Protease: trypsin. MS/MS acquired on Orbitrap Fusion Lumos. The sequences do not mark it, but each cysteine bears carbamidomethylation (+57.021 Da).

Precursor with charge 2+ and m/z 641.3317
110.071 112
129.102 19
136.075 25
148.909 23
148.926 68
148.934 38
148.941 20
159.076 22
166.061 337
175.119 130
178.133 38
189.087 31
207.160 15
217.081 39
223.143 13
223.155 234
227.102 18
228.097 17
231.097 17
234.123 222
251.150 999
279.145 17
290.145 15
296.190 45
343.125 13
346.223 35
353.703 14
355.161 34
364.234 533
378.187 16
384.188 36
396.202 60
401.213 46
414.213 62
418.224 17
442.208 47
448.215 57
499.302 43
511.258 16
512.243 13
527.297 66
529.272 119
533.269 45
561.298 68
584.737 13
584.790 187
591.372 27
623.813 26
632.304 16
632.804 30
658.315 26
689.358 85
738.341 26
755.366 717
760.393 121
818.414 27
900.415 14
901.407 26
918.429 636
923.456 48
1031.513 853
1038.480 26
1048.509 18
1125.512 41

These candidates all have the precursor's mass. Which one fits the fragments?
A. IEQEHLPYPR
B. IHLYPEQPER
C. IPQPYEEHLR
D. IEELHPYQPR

B, peptide IHLYPEQPER.

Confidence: 0.99
Peak assignments:
immonium H	110.071
immonium Y	136.075
y(1)	175.119
a(2)	223.155
internal PE	227.102
b(2)	251.150
b(3)-H2O	346.223
internal PEQ	355.161
b(3)	364.234
y(6)++	378.187
y(3)-NH3	384.188
y(3)	401.213
internal HLY	414.213
a(4)	499.302
y(4)-H2O	511.258
y(4)-NH3	512.243
b(4)	527.297
y(4)	529.272
y(9)++	584.790
y(5)	658.315
y(6)-NH3	738.341
y(6)	755.366
y(7)-H2O	900.415
y(7)-NH3	901.407
y(7)	918.429
y(8)	1031.513
Apparently also in the isolation window: GTSDYAQISADR (2+, m/z 642.29): b(2) 159.076, y(2) 290.145, y(4) 448.215, y(5) 561.298, y(6) 689.358, y(7) 760.393, y(8) 923.456, y(9) 1038.480, y(10) 1125.512